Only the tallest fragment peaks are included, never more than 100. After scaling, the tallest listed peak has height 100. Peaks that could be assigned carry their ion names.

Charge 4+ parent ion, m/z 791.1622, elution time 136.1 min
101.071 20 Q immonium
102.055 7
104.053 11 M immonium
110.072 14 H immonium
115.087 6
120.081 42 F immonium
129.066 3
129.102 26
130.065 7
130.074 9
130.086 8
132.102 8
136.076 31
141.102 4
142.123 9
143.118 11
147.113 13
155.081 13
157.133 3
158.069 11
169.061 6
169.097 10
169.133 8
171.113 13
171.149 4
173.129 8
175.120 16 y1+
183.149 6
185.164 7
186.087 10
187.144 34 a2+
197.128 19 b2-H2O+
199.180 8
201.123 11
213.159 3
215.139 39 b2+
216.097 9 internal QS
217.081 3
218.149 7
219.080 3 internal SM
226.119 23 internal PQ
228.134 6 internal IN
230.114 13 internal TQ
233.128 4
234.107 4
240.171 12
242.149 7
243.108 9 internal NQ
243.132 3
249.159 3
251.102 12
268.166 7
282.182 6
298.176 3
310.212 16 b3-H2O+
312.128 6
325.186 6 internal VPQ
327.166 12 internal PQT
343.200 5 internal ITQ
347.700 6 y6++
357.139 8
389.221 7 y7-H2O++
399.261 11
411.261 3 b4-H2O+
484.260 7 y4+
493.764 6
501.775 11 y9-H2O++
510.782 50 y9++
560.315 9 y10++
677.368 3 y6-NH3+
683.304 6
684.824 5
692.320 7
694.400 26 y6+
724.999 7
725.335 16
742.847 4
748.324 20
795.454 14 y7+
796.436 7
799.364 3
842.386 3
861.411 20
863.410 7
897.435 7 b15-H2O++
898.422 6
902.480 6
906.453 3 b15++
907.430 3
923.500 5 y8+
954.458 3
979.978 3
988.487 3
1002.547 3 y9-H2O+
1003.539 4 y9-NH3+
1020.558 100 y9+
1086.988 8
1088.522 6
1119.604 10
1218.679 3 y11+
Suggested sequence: LTITQFMNHPWINQSMVVPQTPLHTAR isolated at M+1
Estimated confidence: 90%
PTMs: none; Formula: C142H222N40O38S2; Monoisotopic mass: 3159.6110 Da; Matched intensity: 52%; Organism: Homo sapiens; Neutral mass: 3160.620 Da (M+1 peak); Residues the ladder does not order: L1-T2, I3-S15, P22-L23, H24-A26

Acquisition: Source organism: Homo sapiens. The proteins had been digested by trypsin. Fragmentation technique: HCD.